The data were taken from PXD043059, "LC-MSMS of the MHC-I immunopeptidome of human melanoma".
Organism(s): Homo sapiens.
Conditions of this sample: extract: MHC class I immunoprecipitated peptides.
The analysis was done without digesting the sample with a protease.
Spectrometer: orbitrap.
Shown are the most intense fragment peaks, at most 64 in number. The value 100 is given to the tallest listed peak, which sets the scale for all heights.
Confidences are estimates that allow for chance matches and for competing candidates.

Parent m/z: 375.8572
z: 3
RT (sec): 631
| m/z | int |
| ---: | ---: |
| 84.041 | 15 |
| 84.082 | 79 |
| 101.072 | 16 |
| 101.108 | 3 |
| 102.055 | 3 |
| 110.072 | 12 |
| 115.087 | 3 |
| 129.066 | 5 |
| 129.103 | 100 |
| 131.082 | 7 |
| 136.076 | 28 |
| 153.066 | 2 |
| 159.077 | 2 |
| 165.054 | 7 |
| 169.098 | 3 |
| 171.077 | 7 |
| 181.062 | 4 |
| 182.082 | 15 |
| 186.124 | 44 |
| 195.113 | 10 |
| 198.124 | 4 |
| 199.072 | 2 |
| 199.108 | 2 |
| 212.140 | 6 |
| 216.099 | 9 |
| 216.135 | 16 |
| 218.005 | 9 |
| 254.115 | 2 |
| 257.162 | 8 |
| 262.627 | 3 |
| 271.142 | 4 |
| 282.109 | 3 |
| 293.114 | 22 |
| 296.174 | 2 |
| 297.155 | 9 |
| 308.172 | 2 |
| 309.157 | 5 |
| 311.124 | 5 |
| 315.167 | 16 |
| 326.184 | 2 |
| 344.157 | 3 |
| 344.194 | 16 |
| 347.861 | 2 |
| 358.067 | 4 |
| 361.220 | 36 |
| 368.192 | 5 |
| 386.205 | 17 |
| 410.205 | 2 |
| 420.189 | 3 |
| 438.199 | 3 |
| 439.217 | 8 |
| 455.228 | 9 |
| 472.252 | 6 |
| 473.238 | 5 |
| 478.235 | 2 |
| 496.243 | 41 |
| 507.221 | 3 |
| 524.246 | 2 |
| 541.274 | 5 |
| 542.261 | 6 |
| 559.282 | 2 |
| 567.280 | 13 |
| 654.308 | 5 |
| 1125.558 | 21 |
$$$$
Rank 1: KSQQSAGKEY
Estimated probability: 0.99
Modifications: none
Monoisotopic mass: 1124.5462 Da
Matched intensity: 55%
Backbone bonds with an ion: 8 of 9
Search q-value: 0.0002
Observed mass: 1124.550 Da
Order taken from the database: K1-S2
Peak annotations: 84.082 imm. K-NH3, 101.072 imm. Q, 101.108 a1+, 102.055 imm. E, 136.076 imm. Y, 182.082 y1+, 198.124 b2-H2O+, 199.108 b2-NH3+, 216.099 SAG internal, 216.135 b2+, 257.162 AGK internal, 271.142 b5-H2O++, 293.114 y2-H2O+, 297.155 GKE-H2O internal, 311.124 y2+, 315.167 GKE internal, 326.184 b3-H2O+, 344.157 SQQ internal, 344.194 b3+, 386.205 AGKE internal, 439.217 y3+, 455.228 b4-NH3+, 472.252 b4+, 478.235 y4-H2O+, 496.243 y4+, 541.274 b5-H2O+, 542.261 b5-NH3+, 559.282 b5+, 567.280 y5+, 654.308 y6+, 1125.558 p+